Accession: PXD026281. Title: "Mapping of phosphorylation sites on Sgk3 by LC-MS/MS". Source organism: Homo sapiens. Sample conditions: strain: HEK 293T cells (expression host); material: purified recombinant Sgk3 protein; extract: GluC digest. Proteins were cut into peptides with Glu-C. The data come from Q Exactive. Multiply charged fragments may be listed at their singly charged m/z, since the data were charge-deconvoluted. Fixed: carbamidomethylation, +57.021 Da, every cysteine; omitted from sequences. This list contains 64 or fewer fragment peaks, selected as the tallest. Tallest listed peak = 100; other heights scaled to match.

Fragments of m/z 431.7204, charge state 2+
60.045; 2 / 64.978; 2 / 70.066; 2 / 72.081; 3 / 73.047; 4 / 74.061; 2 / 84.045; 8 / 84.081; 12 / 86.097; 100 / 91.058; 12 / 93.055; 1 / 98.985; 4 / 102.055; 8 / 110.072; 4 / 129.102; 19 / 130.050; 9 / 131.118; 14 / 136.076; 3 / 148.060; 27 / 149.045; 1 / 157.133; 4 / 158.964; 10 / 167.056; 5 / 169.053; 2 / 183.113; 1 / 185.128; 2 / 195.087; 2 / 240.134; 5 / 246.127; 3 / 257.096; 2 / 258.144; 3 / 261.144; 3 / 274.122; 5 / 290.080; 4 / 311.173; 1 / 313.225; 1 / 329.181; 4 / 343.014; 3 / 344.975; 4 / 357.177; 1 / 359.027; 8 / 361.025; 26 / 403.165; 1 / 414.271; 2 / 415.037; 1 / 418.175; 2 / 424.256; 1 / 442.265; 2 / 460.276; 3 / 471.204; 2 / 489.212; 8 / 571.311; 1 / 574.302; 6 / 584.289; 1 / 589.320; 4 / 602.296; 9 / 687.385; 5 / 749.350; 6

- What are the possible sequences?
  1. LCEKAIE - 99%

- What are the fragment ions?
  [(148.060, "y1 +E"), (261.144, "y2 +I"), (460.276, "y4 +KA"), (589.320, "y5 +E"), (749.350, "y6 +C"), (274.122, "b2 +LC"), (403.165, "b3 +E"), (602.296, "b5 +KA"), (130.050, "y1-18"), (442.265, "y4-18"), (571.311, "y5-18"), (584.289, "b5-18"), (246.127, "a2"), (574.302, "a5"), (157.133, "int. AI-28"), (185.128, "int. AI"), (240.134, "int. EK-18"), (258.144, "int. EK"), (290.080, "int. CE"), (311.173, "int. EKA-18"), (313.225, "int. KAI"), (329.181, "int. EKA"), (418.175, "int. CEK"), (489.212, "int. CEKA"), (84.045, "immonium E-18"), (84.081, "immonium K-17"), (86.097, "immonium L/I"), (102.055, "immonium E")]

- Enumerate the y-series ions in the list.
  y1, y2, y4, y5 and y6.